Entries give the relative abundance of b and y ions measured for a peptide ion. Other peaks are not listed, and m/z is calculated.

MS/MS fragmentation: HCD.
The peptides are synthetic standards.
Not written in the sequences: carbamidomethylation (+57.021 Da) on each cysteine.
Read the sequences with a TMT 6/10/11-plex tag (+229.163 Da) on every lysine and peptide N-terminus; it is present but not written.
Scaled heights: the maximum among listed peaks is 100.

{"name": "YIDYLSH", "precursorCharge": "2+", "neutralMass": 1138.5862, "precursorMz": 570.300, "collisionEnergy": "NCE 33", "msms": [[156.077,100.0,"y1"],[243.109,54.0,"y2"],[356.193,4.0,"y3"],[393.234,11.0,"b1"],[506.318,9.0,"b2"],[519.256,6.0,"y4"],[621.345,64.0,"b3"],[634.283,1.0,"y5"],[784.408,54.0,"b4"],[897.492,37.0,"b5"],[984.524,31.0,"b6"]]}

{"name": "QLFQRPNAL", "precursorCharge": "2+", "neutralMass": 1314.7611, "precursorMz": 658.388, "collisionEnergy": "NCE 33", "msms": [[132.102,3.0,"y1"],[203.139,7.0,"y2"],[317.182,4.0,"y3"],[358.229,85.0,"b1"],[414.235,45.0,"y4"],[451.774,100.0,"b5++"],[471.313,55.0,"b2"],[500.301,5.0,"b6++"],[557.322,25.0,"b7++"],[570.336,12.0,"y5"],[592.841,40.0,"b8++"],[618.381,43.0,"b3"],[698.394,19.0,"y6"],[746.440,35.0,"b4"],[845.463,41.0,"y7"],[902.541,10.0,"b5"],[958.547,59.0,"y8"]]}

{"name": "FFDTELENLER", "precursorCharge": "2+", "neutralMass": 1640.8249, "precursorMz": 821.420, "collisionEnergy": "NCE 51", "msms": [[175.119,100.0,"y1"],[304.162,12.0,"y2"],[377.239,53.0,"b1"],[417.246,7.0,"y3"],[524.307,24.0,"b2"],[531.289,12.0,"y4"],[639.334,97.0,"b3"],[660.331,2.0,"y5"],[740.382,29.0,"b4"],[773.415,5.0,"y6"],[869.424,39.0,"b5"],[902.458,2.0,"y7"],[982.508,4.0,"b6"],[1003.505,3.0,"y8"]]}

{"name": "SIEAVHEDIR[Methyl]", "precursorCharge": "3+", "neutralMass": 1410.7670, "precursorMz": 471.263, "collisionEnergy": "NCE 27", "msms": [[189.135,8.0,"y1"],[302.219,100.0,"y2"],[317.202,2.0,"b1"],[342.177,73.0,"y5++"],[391.711,6.0,"y6++"],[417.246,13.0,"y3"],[427.230,7.0,"y7++"],[430.286,8.0,"b2"],[433.750,21.0,"b6++"],[498.272,8.0,"b7++"],[546.288,43.0,"y4"],[548.293,5.0,"y9++"],[555.785,65.0,"b8++"],[559.329,28.0,"b3"],[612.327,2.0,"b9++"],[630.366,59.0,"b4"],[683.347,33.0,"y5"],[729.434,47.0,"b5"],[782.416,2.0,"y6"],[853.453,2.0,"y7"]]}

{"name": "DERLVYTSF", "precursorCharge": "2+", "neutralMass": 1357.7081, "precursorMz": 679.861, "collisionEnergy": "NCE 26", "msms": [[166.086,20.0,"y1"],[253.118,40.0,"y2"],[345.197,90.0,"b1"],[354.166,14.0,"y3"],[372.216,8.0,"b4++"],[421.750,45.0,"b5++"],[474.240,20.0,"b2"],[503.282,41.0,"b6++"],[517.229,10.0,"y4"],[553.806,73.0,"b7++"],[597.322,88.0,"b8++"],[630.341,15.0,"b3"],[743.425,6.0,"b4"],[842.493,20.0,"b5"],[885.483,22.0,"y7"],[1005.557,18.0,"b6"],[1014.525,100.0,"y8"],[1106.604,13.0,"b7"]]}

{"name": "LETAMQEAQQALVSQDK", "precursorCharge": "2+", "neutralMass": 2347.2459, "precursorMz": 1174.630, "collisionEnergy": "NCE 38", "msms": [[343.254,27.0,"b1"],[376.276,100.0,"y1"],[472.297,47.0,"b2"],[491.303,21.0,"y2"],[573.345,32.0,"b3"],[619.361,16.0,"y3"],[644.382,94.0,"b4"],[706.393,56.0,"y4"],[775.422,31.0,"b5"],[805.462,21.0,"y5"],[903.481,24.0,"b6"],[918.546,15.0,"y6"],[989.583,15.0,"y7"],[1032.523,25.0,"b7"],[1103.560,13.0,"b8"],[1117.641,6.0,"y8"],[1231.619,10.0,"b9"],[1245.700,4.0,"y9"],[1316.737,6.0,"y10"],[1359.678,7.0,"b10"],[1430.715,6.0,"b11"]]}

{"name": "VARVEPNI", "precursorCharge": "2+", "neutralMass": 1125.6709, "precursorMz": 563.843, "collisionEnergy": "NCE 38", "msms": [[132.102,5.0,"y1"],[246.145,15.0,"y2"],[328.226,7.0,"b4++"],[329.239,21.0,"b1"],[343.198,38.0,"y3"],[392.748,100.0,"b5++"],[400.276,10.0,"b2"],[441.274,13.0,"b6++"],[472.240,2.0,"y4"],[498.295,30.0,"b7++"],[556.377,4.0,"b3"],[655.445,2.0,"b4"],[727.410,2.0,"y6"],[784.488,9.0,"b5"],[798.447,11.0,"y7"],[995.584,3.0,"b7"]]}

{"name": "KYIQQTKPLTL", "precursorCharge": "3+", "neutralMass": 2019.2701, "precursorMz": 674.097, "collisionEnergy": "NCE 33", "msms": [[132.102,2.4,"y1"],[233.150,14.3,"y2"],[294.218,11.9,"b1++"],[375.749,33.3,"b2++"],[432.291,76.2,"b3++"],[443.286,42.9,"y4"],[496.321,64.3,"b4++"],[560.350,52.4,"b5++"],[610.874,38.1,"b6++"],[750.491,4.8,"b2"],[789.503,100.0,"b7++"],[800.544,19.1,"y5"],[863.576,7.1,"b3"],[894.571,4.8,"b9++"],[901.592,19.1,"y6"],[991.634,4.8,"b4"],[1029.651,16.7,"y7"],[1157.709,19.1,"y8"]]}

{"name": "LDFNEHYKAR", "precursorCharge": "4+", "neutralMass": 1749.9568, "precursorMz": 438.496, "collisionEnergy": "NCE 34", "msms": [[175.119,11.0,"y1"],[246.156,4.0,"y2"],[301.850,26.0,"y5+++"],[302.211,12.0,"y3++"],[343.254,13.0,"b1"],[344.864,3.0,"y6+++"],[382.879,4.0,"y7+++"],[383.742,100.0,"y4++"],[431.902,14.0,"y8+++"],[452.272,81.0,"y5++"],[458.281,95.0,"b2"],[470.244,2.0,"y9+++"],[493.251,5.0,"b6++"],[502.610,2.0,"b8+++"],[516.793,30.0,"y6++"],[526.289,3.0,"b9+++"],[573.815,18.0,"y7++"],[605.350,18.0,"b3"],[647.349,2.0,"y8++"],[704.862,5.0,"y9++"],[719.393,13.0,"b4"],[848.435,7.0,"b5"]]}

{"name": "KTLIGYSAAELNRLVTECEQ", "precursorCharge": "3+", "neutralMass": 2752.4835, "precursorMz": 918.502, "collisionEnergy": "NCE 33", "msms": [[147.076,68.0,"y1"],[276.119,22.0,"y2"],[294.218,5.0,"b1++"],[344.742,15.0,"b2++"],[401.284,70.0,"b3++"],[436.150,70.0,"y3"],[457.826,77.0,"b4++"],[486.336,59.0,"b5++"],[565.192,8.0,"y4"],[567.868,61.0,"b6++"],[587.428,10.0,"b1"],[611.384,85.0,"b7++"],[646.903,64.0,"b8++"],[666.240,28.0,"y5"],[682.421,62.0,"b9++"],[688.476,5.0,"b2"],[746.942,74.0,"b10++"],[765.308,7.0,"y6"],[801.560,11.0,"b3"],[803.484,18.0,"b11++"],[860.506,17.0,"b12++"],[878.392,2.0,"y7"],[914.644,13.0,"b4"],[938.556,32.0,"b13++"],[971.665,7.0,"b5"],[995.099,36.0,"b14++"],[1034.494,6.0,"y8"],[1044.633,100.0,"b15++"],[1095.156,31.0,"b16++"],[1134.729,6.0,"b6"],[1148.536,17.0,"y9"],[1159.678,61.0,"b17++"],[1221.761,3.0,"b7"],[1239.693,15.0,"b18++"],[1261.620,15.0,"y10"],[1292.798,3.0,"b8"],[1304.214,24.0,"b19++"],[1363.835,2.0,"b9"],[1390.663,10.0,"y11"],[1461.700,10.0,"y12"],[1492.878,2.0,"b10"],[1532.737,5.0,"y13"],[1619.769,5.0,"y14"],[1839.854,3.0,"y16"]]}

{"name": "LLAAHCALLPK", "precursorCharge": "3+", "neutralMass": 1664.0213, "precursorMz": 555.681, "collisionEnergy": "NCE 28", "msms": [[237.168,3.0,"y2++"],[368.239,11.0,"b5++"],[376.276,5.0,"y1"],[448.255,32.0,"b6++"],[473.328,100.0,"y2"],[483.773,75.0,"b7++"],[527.375,1.0,"b3"],[534.315,2.0,"y7++"],[540.315,88.0,"b8++"],[586.413,16.0,"y3"],[596.857,27.0,"b9++"],[598.413,8.0,"b4"],[699.497,6.0,"y4"],[735.471,3.0,"b5"],[770.534,5.0,"y5"],[930.564,2.0,"y6"]]}